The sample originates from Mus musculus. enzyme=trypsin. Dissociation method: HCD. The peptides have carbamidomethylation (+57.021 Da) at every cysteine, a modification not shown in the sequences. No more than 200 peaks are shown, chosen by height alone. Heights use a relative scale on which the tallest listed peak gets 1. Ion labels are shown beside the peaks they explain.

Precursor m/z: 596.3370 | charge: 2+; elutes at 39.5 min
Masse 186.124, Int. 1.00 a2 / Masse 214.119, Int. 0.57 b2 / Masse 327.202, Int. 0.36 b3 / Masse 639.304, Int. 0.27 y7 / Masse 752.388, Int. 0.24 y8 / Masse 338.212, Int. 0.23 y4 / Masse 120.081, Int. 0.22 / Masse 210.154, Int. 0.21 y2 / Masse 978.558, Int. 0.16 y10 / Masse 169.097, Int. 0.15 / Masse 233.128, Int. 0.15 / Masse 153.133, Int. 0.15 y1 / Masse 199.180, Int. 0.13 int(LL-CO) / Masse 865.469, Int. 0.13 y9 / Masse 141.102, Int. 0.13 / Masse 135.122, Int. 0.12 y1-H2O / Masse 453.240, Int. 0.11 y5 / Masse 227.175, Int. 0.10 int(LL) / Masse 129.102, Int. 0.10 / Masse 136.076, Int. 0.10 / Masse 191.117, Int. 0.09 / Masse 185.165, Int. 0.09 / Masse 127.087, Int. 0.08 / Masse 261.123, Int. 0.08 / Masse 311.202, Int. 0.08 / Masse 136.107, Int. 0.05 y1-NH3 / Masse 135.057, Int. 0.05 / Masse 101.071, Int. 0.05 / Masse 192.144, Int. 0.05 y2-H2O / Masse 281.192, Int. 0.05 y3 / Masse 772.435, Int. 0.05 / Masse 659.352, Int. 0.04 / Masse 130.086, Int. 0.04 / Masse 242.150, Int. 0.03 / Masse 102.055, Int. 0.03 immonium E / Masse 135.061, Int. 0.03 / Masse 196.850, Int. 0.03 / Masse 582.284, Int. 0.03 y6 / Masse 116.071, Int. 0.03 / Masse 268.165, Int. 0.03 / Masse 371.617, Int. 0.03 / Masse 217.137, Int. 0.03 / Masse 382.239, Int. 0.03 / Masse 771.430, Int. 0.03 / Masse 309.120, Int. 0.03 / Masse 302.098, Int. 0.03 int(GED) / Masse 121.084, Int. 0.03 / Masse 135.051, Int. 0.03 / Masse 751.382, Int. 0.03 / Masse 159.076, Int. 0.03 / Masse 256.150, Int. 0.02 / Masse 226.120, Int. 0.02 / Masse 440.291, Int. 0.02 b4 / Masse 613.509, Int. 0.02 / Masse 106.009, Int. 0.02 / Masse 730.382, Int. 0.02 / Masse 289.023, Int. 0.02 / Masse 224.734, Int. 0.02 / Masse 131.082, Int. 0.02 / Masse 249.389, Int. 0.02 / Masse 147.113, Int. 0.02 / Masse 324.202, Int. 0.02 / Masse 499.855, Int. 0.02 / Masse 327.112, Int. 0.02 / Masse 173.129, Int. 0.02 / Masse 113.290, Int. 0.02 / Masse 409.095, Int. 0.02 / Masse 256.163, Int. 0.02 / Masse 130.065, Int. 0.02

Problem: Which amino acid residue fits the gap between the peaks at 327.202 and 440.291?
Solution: The step is 113.089; leucine or isoleucine (L/I) has residue mass 113.084 and matches it.

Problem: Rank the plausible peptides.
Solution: NVLLLGEDGAGK[Label:13C(6)]
Assignment confidence: 0.99